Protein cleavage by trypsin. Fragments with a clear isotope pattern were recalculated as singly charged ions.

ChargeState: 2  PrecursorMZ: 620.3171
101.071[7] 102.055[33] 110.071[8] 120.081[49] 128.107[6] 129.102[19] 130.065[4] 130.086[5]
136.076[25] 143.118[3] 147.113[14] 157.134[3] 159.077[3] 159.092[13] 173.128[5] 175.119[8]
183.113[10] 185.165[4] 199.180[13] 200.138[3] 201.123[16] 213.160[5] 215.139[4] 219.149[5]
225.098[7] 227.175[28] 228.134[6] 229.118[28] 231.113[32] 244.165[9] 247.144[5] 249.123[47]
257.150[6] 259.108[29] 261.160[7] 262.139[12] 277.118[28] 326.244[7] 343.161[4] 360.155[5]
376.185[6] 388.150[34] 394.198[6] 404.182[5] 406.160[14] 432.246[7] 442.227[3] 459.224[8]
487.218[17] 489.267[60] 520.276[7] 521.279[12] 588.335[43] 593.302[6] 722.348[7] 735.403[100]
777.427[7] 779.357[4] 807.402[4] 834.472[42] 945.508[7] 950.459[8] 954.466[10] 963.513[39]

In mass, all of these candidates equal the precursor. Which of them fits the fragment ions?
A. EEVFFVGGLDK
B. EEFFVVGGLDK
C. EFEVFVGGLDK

Option C. Matched ions (b and y): 6 for A, 7 for B and 10 for C.

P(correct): 99%
Labelled peaks:
  102.055 a1
  120.081 imm. F
  129.102 y1-H2O
  130.086 y1-NH3
  147.113 y1
  201.123 int EV-CO
  219.149 int VF-CO
  228.134 int GGL
  229.118 int EV
  247.144 int VF
  249.123 a2
  259.108 b2-H2O
  262.139 y2
  277.118 b2
  343.161 int GGLD
  376.185 int FEV
  388.150 b3-H2O
  406.160 b3
  432.246 y4
  487.218 b4-H2O
  489.267 y5
  588.335 y6
  735.403 y7
  834.472 y8
  945.508 y9-H2O
  963.513 y9